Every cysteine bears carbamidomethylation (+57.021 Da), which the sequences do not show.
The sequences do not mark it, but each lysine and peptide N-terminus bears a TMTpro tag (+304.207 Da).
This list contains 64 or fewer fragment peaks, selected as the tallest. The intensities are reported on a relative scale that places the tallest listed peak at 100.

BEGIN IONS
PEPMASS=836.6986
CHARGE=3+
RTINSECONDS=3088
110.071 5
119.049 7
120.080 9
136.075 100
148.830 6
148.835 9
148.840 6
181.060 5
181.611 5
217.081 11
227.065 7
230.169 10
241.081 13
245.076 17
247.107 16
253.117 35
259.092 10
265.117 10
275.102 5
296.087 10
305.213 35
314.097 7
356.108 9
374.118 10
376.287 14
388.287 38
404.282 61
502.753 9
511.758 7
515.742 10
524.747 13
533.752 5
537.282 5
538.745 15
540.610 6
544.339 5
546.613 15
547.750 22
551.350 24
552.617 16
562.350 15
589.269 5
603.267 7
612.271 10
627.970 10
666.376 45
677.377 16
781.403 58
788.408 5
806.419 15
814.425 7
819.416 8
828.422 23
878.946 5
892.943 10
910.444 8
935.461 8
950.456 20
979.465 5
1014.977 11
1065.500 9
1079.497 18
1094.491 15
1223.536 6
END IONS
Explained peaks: 253.117 (y2); 404.282 (b1); 551.350 (b2); 666.376 (b3); 781.403 (b4); 910.444 (b5); 979.465 (b6-98); 1094.491 (b7-98); 1223.536 (b8-98); 828.422 (b9-98(2+)); 892.943 (b10-98(2+)); 950.456 (b11-98(2+)); 1014.977 (b12-98(2+)); 1079.497 (b13-98(2+)); 376.287 (a1); 217.081 (internal-DE-28); 227.065 (internal-DE-18); 241.081 (internal-EE-18); 245.076 (internal-DE); 259.092 (internal-EE); 356.108 (internal-EDE-18); 374.118 (internal-EDE); 544.339 (internal-EK-18); 562.350 (internal-EK); 677.377 (internal-DEK); 806.419 (internal-DEKE); 120.080 (F immonium); 136.075 (Y immonium); 305.213 (intact tag)
Top candidate: VFDDES[Phospho]DEKEDEEYA (almost certain, 99%)
Precursor mass error: -0.9 ppm | Matched intensity: 65% | Bonds covered: 6 of 14 | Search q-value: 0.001 | Protein: 17S U2 SnRNP complex component HTATSF1 (HTATSF1, O43719) | Position in protein: 637-651 | Organism: Homo sapiens | Measured neutral mass: 2507.074 Da | Peptide ends: one end was not made by the enzyme | Residues the ladder does not order: S6-E13, Y14-A15

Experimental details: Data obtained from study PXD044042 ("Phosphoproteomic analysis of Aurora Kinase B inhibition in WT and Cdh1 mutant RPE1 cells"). This sample is of Homo sapiens origin. Sample conditions: strain: RPE1; material: cells; tmt mix: wild type and Cdh1 mutant, barasertib and untreated. Digestion: trypsin. Data were collected with HCD fragmentation on Orbitrap Eclipse.